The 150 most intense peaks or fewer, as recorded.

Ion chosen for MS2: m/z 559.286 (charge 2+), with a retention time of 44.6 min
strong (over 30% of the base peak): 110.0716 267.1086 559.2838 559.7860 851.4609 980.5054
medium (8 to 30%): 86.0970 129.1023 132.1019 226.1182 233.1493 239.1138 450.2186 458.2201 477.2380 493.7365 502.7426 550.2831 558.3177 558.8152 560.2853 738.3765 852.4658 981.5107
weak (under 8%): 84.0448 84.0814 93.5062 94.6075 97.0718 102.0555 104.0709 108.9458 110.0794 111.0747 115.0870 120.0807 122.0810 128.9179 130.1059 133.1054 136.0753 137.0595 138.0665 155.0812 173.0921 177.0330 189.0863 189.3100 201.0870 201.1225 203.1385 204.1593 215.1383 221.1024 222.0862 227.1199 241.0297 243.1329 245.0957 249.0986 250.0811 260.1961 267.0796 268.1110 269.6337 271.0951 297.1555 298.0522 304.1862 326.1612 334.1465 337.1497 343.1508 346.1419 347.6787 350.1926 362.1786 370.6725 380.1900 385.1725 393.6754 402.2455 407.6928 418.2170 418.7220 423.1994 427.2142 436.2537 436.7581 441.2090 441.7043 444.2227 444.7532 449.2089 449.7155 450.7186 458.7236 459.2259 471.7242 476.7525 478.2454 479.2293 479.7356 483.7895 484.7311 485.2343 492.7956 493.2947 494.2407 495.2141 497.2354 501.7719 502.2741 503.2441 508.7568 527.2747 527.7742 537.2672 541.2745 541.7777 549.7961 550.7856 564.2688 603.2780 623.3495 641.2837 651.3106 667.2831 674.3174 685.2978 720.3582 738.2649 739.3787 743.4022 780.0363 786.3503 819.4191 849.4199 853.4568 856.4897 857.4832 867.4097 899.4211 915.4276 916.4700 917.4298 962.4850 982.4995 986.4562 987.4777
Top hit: HEIDRYTAI 99%
Mods: none; Formula: C49H76N14O16; Theoretical neutral mass: 1116.5564 Da; Share of listed intensity explained: 61%; Cleavages seen: 8 of 8; Source protein: HLA class II histocompatibility antigen, DM alpha chain (HLA-DMA, P28067); Taxon: Homo sapiens; Observed mass: 1116.557 Da
Peak labels:
- 559.28: prec++
- 110.07: imm H
- 559.79: prec++ 13C
- 851.46: y7
- 980.51: y8
- 267.11: b2
- 86.10: imm L/I
- 493.74: b8++
- 239.11: a2
- 981.51: y8 13C
- 852.47: y7 13C
- 458.22: b7++
- 738.38: y6
- 560.29: prec++ 13C2
- 550.28: prec-H2O++
- 132.10: y1
- 249.10: b2-H2O
- 173.09: internal TA
- 494.24: b8++ 13C
- 623.35: y5
- 362.18: b3-H2O
- 215.14: internal EI-CO
- 484.73: b8-H2O++
- 380.19: b3
- 739.38: y6 13C
- 203.14: y2
- 986.46: b8
- 550.79: prec-H2O++ 13C
- 962.49: y8-H2O
- 268.11: b2 13C
- 102.06: imm E
- 458.72: b7++ 13C
- 111.07: imm H 13C
- 720.36: y6-H2O
- 84.04: imm E-H2O
- 495.21: b4
- 326.16: b5++
- 243.13: internal EI
- 155.08: internal TA-H2O
- 136.08: imm Y
- 915.43: b7
- 449.21: b7-H2O++
- 485.23: b8-H2O++ 13C
- 651.31: b5
- 304.19: y3
- 407.69: b6++
- 133.11: y1 13C
Likely interfering peptide: AEPQAGSPM[+15.9949]TL/2 at m/z 559.26, with b2 201.09, y2 233.15, y4 477.24, b5 497.24, y5 564.27, b7 641.28

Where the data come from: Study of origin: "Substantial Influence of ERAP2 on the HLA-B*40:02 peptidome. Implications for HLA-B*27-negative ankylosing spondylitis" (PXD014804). The origin of the sample is Homo sapiens. Conditions of this sample: strain: HMy2.C1R transfected with HLA-B*40:02; material: B lymphoblastoid cells; extract: HLA class I-bound peptides (W6/32 immunoaffinity, acid elution). The peptides under study were measured in the absence of a protease digestion step. Recorded with HCD fragmentation (instrument: Q Exactive).